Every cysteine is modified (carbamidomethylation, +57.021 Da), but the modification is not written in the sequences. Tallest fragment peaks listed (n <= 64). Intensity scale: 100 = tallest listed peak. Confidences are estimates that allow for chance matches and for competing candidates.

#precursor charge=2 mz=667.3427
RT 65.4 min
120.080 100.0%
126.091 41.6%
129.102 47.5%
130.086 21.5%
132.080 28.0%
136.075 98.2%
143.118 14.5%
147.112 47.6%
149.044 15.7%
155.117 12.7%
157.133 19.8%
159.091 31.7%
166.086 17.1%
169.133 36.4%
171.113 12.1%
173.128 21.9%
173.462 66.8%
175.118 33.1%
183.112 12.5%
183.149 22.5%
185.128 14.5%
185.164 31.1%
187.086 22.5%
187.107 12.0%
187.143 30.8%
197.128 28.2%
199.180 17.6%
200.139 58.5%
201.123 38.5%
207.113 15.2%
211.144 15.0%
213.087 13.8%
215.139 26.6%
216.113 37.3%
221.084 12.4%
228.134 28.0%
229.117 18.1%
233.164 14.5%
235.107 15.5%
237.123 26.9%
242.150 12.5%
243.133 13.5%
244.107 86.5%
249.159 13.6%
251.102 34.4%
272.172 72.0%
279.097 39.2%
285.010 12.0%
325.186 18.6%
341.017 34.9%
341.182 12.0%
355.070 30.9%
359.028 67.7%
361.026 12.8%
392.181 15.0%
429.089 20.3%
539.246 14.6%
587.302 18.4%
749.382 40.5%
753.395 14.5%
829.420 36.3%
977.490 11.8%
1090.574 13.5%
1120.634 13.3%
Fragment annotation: y1 147.11; y4 539.25; y6 749.38; y8 977.49; y9 1090.57; b2 244.11; y1-H2O 129.10; y1-NH3 130.09; a2 216.11; PIN internal 325.19; Y immonium 136.08; W immonium 159.09
Peptide: GWIDLPINYDK
Probability correct: 99%
Modifications: none; Chemical formula: C63H92N14O18; Mass error: -0.4 ppm; Matched intensity: 26%; Backbone bonds with an ion: 5 of 10; Neutral mass: 1332.671 Da

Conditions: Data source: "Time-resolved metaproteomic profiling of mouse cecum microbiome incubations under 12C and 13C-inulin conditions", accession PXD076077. Proteolysis was carried out with trypsin. Recorded with HCD fragmentation (instrument: Orbitrap Fusion).